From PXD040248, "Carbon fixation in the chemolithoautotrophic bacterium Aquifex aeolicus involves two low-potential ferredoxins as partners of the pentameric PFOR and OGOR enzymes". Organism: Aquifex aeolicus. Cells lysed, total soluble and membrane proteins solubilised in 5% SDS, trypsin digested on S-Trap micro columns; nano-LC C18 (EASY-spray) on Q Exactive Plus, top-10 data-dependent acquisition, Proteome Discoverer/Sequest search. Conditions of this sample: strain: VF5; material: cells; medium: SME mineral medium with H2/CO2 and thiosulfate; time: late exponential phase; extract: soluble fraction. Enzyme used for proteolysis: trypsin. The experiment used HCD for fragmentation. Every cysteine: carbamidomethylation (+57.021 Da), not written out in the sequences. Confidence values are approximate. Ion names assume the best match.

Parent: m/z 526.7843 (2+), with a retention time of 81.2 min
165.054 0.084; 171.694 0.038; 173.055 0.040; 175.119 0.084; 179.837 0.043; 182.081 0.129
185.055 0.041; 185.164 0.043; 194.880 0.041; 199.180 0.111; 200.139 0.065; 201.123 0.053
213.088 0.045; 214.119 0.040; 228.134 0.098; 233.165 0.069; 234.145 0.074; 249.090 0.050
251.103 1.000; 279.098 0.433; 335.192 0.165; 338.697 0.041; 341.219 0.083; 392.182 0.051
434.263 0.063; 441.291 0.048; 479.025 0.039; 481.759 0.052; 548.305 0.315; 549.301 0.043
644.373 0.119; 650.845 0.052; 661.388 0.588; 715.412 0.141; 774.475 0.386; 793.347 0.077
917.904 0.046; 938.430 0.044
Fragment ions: 234.15 -> y2, 335.19 -> y3, 434.26 -> y4, 548.31 -> y5, 661.39 -> y6, 774.48 -> y7, 279.10 -> b2, 392.18 -> b3, 251.10 -> a2, 200.14 -> int(IN-CO), 201.12 -> int(VT), 214.12 -> int(NV), 228.13 -> int(IN), 341.22 -> int(IIN)
Rank 1: DYIINVTSK - 99%
PTMs: none
Chemical formula: C47H77N11O16
Share of listed intensity explained: 69%
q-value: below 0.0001
Source protein: 1-deoxy-D-xylulose-5-phosphate synthase (dxs, O67036)
Protein positions: 34-42
Taxon: Aquifex aeolicus
Neutral mass: 1051.554 Da
Order not fixed by the main ion series: D1-Y2, S8-K9